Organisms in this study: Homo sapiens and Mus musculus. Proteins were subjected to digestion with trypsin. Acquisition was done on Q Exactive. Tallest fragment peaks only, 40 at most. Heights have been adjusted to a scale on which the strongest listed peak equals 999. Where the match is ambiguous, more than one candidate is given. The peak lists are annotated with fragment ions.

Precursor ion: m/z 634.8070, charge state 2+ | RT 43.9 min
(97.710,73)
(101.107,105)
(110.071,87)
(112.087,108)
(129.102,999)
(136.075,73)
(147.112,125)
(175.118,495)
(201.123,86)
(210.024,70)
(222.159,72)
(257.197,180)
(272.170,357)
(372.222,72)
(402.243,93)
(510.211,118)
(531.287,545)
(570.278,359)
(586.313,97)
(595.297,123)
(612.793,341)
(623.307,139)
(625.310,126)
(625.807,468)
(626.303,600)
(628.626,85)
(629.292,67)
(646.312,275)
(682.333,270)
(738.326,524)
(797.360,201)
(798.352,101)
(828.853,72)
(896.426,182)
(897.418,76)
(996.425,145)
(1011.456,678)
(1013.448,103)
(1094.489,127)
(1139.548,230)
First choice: not identified
Neutral mass: 1267.599 Da